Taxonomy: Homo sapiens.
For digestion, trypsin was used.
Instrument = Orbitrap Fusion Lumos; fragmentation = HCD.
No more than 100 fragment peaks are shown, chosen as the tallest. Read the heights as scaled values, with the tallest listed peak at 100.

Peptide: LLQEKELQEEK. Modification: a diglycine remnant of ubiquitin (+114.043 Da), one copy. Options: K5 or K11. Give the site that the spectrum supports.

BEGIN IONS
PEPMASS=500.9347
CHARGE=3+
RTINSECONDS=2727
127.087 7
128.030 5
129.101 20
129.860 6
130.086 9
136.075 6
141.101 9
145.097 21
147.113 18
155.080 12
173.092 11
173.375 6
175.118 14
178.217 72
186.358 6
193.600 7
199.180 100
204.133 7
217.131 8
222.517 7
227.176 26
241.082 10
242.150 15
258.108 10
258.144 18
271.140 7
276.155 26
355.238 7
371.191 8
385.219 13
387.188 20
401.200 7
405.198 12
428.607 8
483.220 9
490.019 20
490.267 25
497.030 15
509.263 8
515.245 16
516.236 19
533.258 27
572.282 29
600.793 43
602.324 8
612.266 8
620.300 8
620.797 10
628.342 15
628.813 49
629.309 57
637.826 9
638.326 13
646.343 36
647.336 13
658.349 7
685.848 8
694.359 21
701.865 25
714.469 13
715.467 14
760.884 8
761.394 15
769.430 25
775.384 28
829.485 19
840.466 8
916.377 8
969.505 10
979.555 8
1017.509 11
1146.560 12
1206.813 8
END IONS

The modified site is K5, giving LLQEK[GG]ELQEEK. A fit to y_4 at 533.258, y_5 at 646.343 and y_6 at 775.384 is obtained with K5 and not with K11.

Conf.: 99%
Marked peaks:
y_1-18: 129.10
y_1-17: 130.09
y_1: 147.11
a_2: 199.18
b_2: 227.18
int. LQ: 242.15
int. QE: 258.11
y_2-18: 258.14
y_2: 276.16
b_3: 355.24
int. LQE: 371.19
y_3-18: 387.19
y_3: 405.20
y_7(2+): 509.26
y_4-18: 515.25
y_4-17: 516.24
y_4: 533.26
y_5-18: 628.34
y_9-18(2+): 628.81
y_5-17: 629.31
y_9(2+): 637.83
y_9(2+) 13C: 638.33
y_5: 646.34
y_10-17(2+): 685.85
y_10(2+): 694.36
y_6: 775.38
y_7: 1017.51
y_8: 1146.56